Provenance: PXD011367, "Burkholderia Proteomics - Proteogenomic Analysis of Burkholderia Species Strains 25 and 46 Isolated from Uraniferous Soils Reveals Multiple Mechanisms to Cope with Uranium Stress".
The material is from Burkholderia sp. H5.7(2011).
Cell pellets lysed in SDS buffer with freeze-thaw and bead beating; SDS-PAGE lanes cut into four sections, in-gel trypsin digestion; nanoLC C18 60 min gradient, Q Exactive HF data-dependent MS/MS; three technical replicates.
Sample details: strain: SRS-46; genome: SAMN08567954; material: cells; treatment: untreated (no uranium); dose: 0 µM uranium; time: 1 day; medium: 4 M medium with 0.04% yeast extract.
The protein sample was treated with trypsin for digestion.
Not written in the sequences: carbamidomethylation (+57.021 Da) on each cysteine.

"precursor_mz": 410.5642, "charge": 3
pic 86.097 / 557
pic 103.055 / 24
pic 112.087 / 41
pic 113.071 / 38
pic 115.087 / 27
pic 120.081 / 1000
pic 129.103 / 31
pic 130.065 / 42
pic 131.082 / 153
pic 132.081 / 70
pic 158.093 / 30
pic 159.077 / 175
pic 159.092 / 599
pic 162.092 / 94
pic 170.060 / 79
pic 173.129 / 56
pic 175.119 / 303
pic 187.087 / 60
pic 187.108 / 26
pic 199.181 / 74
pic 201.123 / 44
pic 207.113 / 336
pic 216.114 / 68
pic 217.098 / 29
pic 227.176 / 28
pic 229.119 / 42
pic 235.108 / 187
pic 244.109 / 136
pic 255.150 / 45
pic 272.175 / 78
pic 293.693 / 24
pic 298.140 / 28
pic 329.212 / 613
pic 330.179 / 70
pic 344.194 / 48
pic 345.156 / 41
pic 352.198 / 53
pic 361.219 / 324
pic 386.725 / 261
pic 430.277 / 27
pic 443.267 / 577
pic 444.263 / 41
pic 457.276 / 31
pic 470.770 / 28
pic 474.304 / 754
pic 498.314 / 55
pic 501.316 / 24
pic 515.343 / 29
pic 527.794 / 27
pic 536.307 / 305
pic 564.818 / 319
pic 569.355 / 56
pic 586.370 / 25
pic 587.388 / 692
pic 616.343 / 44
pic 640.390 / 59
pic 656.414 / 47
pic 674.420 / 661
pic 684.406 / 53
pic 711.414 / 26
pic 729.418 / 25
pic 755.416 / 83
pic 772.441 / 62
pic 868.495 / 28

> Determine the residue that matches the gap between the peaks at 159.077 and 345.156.
Subtraction gives 186.079, which matches the residue mass of tryptophan (W) (186.079).

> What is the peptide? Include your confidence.
TGWLDAAALRR, probability 0.99

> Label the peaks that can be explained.
- y1, 175.119
- y4, 515.343
- y5^2, 293.693
- y6^2, 329.212
- y7, 772.441
- y7^2, 386.725
- y8^2, 443.267
- y9^2, 536.307
- y10^2, 564.818
- b2, 159.077
- b3, 345.156
- y1-17, 158.093
- y4-17, 498.314
- y5-17, 569.355
- y6-17, 640.390
- y7-17, 755.416
- y8-17, 868.495
- y9-17^2, 527.794
- a2, 131.082
- internal LD-28, 201.123
- internal GW-28, 216.114
- internal LD, 229.119
- internal GW, 244.109
- L/I immonium, 86.097
- R-17 immonium, 112.087
- W immonium, 159.092

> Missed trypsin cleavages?
Number missed: 1, directly after R10.

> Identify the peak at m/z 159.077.
m/z 159.077 = b2; the first 2 residues (TG), charge 1+.

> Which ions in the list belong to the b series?
b2 and b3.